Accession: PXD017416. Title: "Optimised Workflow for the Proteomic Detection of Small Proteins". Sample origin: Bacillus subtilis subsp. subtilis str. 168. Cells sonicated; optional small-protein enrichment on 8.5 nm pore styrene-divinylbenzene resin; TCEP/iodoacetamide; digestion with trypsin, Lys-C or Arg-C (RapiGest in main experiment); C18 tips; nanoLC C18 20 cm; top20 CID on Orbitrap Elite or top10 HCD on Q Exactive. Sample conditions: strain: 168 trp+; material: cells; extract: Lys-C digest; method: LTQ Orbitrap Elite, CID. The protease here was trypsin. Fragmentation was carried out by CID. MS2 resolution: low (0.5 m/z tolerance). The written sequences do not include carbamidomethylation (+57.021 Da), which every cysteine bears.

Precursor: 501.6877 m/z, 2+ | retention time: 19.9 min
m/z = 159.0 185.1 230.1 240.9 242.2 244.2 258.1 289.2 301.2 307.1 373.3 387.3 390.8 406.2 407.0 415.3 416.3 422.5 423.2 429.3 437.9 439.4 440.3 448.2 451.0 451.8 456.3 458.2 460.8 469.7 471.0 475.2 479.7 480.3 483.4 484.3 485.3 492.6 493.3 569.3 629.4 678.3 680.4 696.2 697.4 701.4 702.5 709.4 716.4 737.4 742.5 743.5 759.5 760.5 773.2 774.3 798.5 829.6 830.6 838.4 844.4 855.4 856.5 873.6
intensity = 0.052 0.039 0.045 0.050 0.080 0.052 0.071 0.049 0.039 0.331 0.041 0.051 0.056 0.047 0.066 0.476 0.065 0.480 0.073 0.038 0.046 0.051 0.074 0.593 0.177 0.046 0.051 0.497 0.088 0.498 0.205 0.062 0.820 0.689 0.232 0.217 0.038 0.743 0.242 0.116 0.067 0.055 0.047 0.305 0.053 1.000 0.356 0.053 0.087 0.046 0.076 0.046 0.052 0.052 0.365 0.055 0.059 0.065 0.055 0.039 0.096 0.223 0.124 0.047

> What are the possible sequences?
1. TGAGM(ox)M(ox)DCK (confidence 99%)

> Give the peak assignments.
159.0 → b2
230.1 → b3
289.2 → y2-H2O
307.1 → y2
422.5 → y3 or y7^2
492.6 → precursor-H2O^2
569.3 → y4
678.3 → b7-H2O
696.2 → b7
697.4 → b7 13C
716.4 → y5
773.2 → y6
774.3 → y6 13C
838.4 → b8-H2O
844.4 → y7